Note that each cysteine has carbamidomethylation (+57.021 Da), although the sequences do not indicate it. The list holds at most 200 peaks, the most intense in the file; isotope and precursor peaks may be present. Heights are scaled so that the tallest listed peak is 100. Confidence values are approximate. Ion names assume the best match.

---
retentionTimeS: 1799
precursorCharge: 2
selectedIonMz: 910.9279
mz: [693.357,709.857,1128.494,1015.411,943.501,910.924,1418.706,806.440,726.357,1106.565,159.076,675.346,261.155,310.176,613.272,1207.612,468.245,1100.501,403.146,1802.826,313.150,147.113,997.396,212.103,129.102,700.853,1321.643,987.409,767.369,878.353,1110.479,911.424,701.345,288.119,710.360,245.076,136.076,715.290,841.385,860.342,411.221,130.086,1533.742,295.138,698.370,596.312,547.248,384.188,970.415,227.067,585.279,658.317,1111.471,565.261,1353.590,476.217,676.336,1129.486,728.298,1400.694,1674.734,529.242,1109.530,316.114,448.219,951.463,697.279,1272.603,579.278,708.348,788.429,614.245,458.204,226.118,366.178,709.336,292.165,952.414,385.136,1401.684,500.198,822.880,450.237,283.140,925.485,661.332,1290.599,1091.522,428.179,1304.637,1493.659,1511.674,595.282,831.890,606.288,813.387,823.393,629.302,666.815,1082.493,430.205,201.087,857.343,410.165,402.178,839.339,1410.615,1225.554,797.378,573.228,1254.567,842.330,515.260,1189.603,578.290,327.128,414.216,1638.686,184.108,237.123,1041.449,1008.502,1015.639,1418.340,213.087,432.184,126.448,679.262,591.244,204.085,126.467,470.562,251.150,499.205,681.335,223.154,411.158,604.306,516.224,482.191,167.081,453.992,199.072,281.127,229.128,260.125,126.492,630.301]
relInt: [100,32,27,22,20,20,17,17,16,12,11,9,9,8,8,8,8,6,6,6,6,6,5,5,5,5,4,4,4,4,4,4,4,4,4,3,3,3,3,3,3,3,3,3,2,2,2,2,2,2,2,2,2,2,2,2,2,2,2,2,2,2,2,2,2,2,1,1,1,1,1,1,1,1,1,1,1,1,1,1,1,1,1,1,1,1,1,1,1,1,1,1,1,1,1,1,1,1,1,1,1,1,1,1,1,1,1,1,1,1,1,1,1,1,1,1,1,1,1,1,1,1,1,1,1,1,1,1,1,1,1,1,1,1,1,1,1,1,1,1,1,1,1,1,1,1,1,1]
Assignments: 147.113 [y1 +K], 310.176 [y2 +Y], 411.221 [y3 +T], 468.245 [y4 +G], 693.357 [y6 +PQ], 806.440 [y7 +I], 943.501 [y8 +H], 1106.565 [y9 +Y], 1207.612 [y10 +T], 604.306 [y10++], 1321.643 [y11 +N], 661.332 [y11++], 1418.706 [y12 +P], 709.857 [y12++], 1533.742 [y13 +D], 767.369 [y13++], 831.890 [y14++ +E], 159.076 [b2 +SA], 288.119 [b3 +E], 403.146 [b4 +D], 500.198 [b5 +P], 614.245 [b6 +N], 715.290 [b7 +T], 878.353 [b8 +Y], 1015.411 [b9 +H], 1128.494 [b10 +I], 1225.554 [b11 +P], 613.272 [b11++], 1410.615 [b13 +QG], 1511.674 [b14 +T], 1674.734 [b15 +Y], 129.102 [y1-H2O], 130.086 [y1-NH3], 292.165 [y2-H2O], 450.237 [y4-H2O], 578.290 [y5-H2O], 579.278 [y5-NH3], 675.346 [y6-H2O], 676.336 [y6-NH3], 788.429 [y7-H2O], 925.485 [y8-H2O], 1189.603 [y10-H2O], 1304.637 [y11-NH3], 1400.694 [y12-H2O], 700.853 [y12-H2O++], 701.345 [y12-NH3++], 822.880 [y14-H2O++], 385.136 [b4-H2O], 482.191 [b5-H2O], 697.279 [b7-H2O], 860.342 [b8-H2O], 997.396 [b9-H2O], 499.205 [b9-H2O++], 1110.479 [b10-H2O], 1493.659 [b14-H2O], 260.125 [a3], 1100.501 [a10], 910.924 [prec++], 184.108 [internal-PN-CO], 201.087 [internal-AE], 212.103 [internal-PN], 213.087 [internal-DP], 223.154 [internal-HI-CO], 226.118 [internal-PQ], 227.067 [internal-ED-H2O], 245.076 [internal-ED], 251.150 [internal-HI], 283.140 [internal-PQG], 295.138 [internal-PNT-H2O], 313.150 [internal-PNT], 316.114 [internal-AED], 327.128 [internal-DPN], 384.188 [internal-PQGT], 402.178 [internal-TYH], 414.216 [internal-YHI], 428.179 [internal-DPNT], 476.217 [internal-PNTY], 515.260 [internal-TYHI], 516.224 [internal-NTYH], 547.248 [internal-PQGTY], 726.357 [internal-PNTYHI], 136.076 [imm Y], 710.360 [y12++ M+1], 911.424 [prec++ M+1]
Likeliest peptide: SAEDPNTYHIPQGTYK [confident, 99%]
PTMs: none | Elemental formula: C80H117N21O28 | Monoisotopic mass: 1819.8377 Da | Precursor mass error: +2.0 ppm | Cleavages seen: 14 of 15 | Taxon: Sordaria macrospora | Order not fixed by the main ion series: S1-A2

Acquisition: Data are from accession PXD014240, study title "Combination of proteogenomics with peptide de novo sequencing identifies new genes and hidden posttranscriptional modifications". Organism: Sordaria macrospora. Experimental condition: strain: R19027 (wild type); genotype: wild type; genome: PRJNA391581; material: mycelium; time: 7 days; medium: BMM liquid medium; method: trypsin digestion, pH 8. Digested with trypsin.